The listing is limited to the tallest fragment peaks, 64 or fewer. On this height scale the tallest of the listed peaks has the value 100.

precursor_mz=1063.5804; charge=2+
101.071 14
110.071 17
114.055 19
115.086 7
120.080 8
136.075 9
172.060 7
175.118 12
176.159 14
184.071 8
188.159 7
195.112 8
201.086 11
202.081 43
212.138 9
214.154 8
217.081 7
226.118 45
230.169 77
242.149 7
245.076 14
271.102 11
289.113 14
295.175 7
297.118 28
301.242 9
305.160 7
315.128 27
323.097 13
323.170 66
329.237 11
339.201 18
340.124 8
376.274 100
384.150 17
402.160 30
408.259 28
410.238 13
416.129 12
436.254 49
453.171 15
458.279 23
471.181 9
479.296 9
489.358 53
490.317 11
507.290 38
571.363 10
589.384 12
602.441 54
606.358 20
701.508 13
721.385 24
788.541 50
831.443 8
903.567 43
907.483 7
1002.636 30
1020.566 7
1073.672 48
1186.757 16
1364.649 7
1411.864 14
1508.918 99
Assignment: [+42.0106]-ASNSSEPPQIAVDSVLLK[+229.1629]
Probability correct: 99%
Other candidates: none close
PTMs: acetylation on the N-terminus and a TMT 6/10/11-plex tag on K18
Formula: C90[13C]4H157N22[15N]O32
Calculated monoisotopic mass: 2125.1470 Da
Explained intensity: 77%
Backbone bonds with an ion: 15 of 17
Taxon: Nematostella vectensis
Precursor neutral mass: 2125.146 Da
Marked peaks:
376.274 → y1 +K[+229.1629]
489.358 → y2 +L
602.441 → y3 +L
701.508 → y4 +V
788.541 → y5 +S
903.567 → y6 +D
1002.636 → y7 +V
1073.672 → y8 +A
1186.757 → y9 +I
1411.864 → y11 +PQ
1508.918 → y12 +P
114.055 → b1 +[+42.0106]-A
201.086 → b2 +S
315.128 → b3 +N
402.160 → b4 +S
297.118 → b3-18
384.150 → b4-18
471.181 → b5-18
184.071 → internal SN-18
195.112 → internal PP
202.081 → internal SN
214.154 → internal QI-28
217.081 → internal SE
226.118 → internal PQ
242.149 → internal QI
271.102 → internal SNS-18
289.113 → internal SNS
323.170 → internal PPQ
339.201 → internal PQI
410.238 → internal PQIA
436.254 → internal PPQI
507.290 → internal PPQIA
606.358 → internal PPQIAV
101.071 → imm(Q)
230.169 → cleaved tag

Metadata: Taxon: Nematostella vectensis. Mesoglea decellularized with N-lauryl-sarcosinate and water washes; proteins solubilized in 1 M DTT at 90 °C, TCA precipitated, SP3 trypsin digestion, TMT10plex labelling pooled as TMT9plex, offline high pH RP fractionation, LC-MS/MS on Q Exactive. The protein sample was treated with trypsin for digestion. The peptides were measured on Q Exactive.